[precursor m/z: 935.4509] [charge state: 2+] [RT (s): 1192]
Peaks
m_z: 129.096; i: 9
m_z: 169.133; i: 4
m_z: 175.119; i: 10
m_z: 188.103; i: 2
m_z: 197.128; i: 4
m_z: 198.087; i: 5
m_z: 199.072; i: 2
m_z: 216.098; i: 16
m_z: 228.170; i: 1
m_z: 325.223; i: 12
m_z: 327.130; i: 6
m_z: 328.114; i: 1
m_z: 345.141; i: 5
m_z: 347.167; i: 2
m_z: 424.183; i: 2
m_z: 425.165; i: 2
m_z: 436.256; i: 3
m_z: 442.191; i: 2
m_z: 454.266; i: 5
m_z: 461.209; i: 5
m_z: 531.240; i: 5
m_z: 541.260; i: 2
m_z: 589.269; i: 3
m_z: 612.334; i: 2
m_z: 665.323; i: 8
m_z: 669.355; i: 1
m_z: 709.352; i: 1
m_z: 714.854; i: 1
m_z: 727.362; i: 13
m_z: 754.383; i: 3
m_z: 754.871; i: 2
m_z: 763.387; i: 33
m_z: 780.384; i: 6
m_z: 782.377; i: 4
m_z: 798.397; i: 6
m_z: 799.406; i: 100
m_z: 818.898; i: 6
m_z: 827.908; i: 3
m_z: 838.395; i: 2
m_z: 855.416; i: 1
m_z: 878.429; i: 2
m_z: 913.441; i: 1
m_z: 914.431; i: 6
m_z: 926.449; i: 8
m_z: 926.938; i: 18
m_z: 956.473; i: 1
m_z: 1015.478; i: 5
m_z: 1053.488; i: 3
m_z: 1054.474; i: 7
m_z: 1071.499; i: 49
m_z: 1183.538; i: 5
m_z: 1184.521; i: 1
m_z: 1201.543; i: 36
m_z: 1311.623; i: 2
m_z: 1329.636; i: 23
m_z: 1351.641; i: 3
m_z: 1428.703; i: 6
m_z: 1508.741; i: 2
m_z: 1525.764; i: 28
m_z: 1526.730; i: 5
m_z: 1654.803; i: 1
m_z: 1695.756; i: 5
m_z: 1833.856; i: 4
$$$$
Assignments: int(PV-CO) at 169.133, y1 at 175.119, a2 at 188.103, int(PV) at 197.128, b2-H2O at 198.087, b2-NH3 at 199.072, b2 at 216.098, int(VK) at 228.170, int(PVK) at 325.223, b3-H2O at 327.130, b3-NH3 at 328.114, b3 at 345.141, y3 at 347.167, b4-H2O at 424.183, b4-NH3 at 425.165, b4 at 442.191, int(EPVK) at 454.266, y4 at 461.209, b5 at 541.260, y5 at 589.269, int(PVKEGT) at 612.334, y12^2+ at 665.323, b6 at 669.355, y13^2+ at 714.854, y14-H2O^2+ at 754.383, y14-NH3^2+ at 754.871, y14^2+ at 763.387, b7-H2O at 780.384, y7-NH3 at 782.377, b7 at 798.397, y7 at 799.406, y15-H2O^2+ at 818.898, y15^2+ at 827.908, b8-NH3 at 838.395, b8 at 855.416, y16^2+ at 878.429, y8 at 914.431, precursor-H2O^2+ at 926.449, precursor-NH3^2+ at 926.938, b9 at 956.473, y9 at 1015.478, b10-H2O at 1053.488, b10-NH3 at 1054.474, b10 at 1071.499, y11-H2O at 1183.538, y11-NH3 at 1184.521, y11 at 1201.543, y12-H2O at 1311.623, y12 at 1329.636, y13 at 1428.703, y14-NH3 at 1508.741, y14 at 1525.764, y15 at 1654.803
Plausible peptides:
* NTEPVKEGTDPLQNGDR 99%
Chemical formula: C76H124N24O31; Monoisotopic mass: 1868.8864 Da; Precursor mass error: +0.4 ppm; Share of listed intensity explained: 91%; Cleavages seen: 14 of 16; Source protein: GRIP domain-containing protein (SMACR_06837, A0A8S8ZL06); Protein's organism: Sordaria macrospora; Precursor neutral mass: 1868.887 Da; Order not shown by the fragments: P11-L12, G15-D16

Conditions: The sample derives from Sordaria macrospora. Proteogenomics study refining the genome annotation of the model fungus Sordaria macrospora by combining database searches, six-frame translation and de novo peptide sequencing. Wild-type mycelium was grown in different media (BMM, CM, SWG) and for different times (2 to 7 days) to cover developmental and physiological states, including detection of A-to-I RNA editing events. Sample conditions: strain: R19027 (wild type); genotype: wild type; genome: PRJNA391581; material: mycelium; time: 7 days; medium: BMM liquid medium; method: trypsin digestion, pH 8. The proteins had been digested by trypsin.